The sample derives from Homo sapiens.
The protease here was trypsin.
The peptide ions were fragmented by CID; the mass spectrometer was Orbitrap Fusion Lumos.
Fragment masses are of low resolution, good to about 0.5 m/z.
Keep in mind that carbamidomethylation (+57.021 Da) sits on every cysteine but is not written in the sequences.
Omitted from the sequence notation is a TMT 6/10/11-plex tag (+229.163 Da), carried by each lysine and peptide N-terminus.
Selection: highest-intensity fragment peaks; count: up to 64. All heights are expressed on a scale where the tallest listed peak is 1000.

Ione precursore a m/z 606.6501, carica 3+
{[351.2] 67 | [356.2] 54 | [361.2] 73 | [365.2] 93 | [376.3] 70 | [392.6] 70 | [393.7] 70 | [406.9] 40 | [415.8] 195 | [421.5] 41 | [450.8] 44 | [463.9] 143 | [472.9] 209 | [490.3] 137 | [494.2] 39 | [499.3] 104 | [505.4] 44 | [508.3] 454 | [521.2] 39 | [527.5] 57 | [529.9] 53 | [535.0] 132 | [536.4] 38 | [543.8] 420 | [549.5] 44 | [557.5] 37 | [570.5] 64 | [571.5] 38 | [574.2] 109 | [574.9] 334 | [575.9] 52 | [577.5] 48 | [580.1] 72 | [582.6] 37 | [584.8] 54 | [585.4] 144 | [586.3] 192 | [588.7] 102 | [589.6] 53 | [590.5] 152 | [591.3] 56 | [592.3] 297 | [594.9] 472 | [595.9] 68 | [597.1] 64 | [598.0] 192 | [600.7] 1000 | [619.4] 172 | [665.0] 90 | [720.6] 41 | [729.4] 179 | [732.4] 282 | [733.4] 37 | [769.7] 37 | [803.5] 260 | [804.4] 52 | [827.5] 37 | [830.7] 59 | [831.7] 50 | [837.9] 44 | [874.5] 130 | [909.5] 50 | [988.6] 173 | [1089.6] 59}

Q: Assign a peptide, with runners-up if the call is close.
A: {"QFSHTNAALEEVSR": "very high"}

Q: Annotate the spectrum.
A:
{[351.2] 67 [?] | [356.2] 54 [?] | [361.2] 73 [y3] | [365.2] 93 [b4++] | [376.3] 70 [?] | [392.6] 70 [?] | [393.7] 70 [?] | [406.9] 40 [?] | [415.8] 195 [b5++] | [421.5] 41 [?] | [450.8] 44 [?] | [463.9] 143 [?] | [472.9] 209 [b6++] | [490.3] 137 [y4] | [494.2] 39 [?] | [499.3] 104 [b7-H2O++] | [505.4] 44 [b2] | [508.3] 454 [b7++] | [521.2] 39 [?] | [527.5] 57 [?] | [529.9] 53 [?] | [535.0] 132 [b8-H2O++] | [536.4] 38 [?] | [543.8] 420 [b8++] | [549.5] 44 [?] | [557.5] 37 [?] | [570.5] 64 [?] | [571.5] 38 [?] | [574.2] 109 [?] | [574.9] 334 [?] | [575.9] 52 [?] | [577.5] 48 [?] | [580.1] 72 [?] | [582.6] 37 [?] | [584.8] 54 [?] | [585.4] 144 [?] | [586.3] 192 [?] | [588.7] 102 [?] | [589.6] 53 [?] | [590.5] 152 [?] | [591.3] 56 [?] | [592.3] 297 [?] | [594.9] 472 [?] | [595.9] 68 [?] | [597.1] 64 [?] | [598.0] 192 [?] | [600.7] 1000 [?] | [619.4] 172 [y5] | [665.0] 90 [b10++] | [720.6] 41 [?] | [729.4] 179 [b4 or b11++] | [732.4] 282 [y6] | [733.4] 37 [y6 13C] | [769.7] 37 [?] | [803.5] 260 [y7] | [804.4] 52 [y7 13C] | [827.5] 37 [?] | [830.7] 59 [?] | [831.7] 50 [?] | [837.9] 44 [?] | [874.5] 130 [y8] | [909.5] 50 [?] | [988.6] 173 [y9] | [1089.6] 59 [y10]}

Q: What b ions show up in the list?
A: b2, b4, b5, b6, b7, b8 and b10.

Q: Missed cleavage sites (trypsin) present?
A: No, none.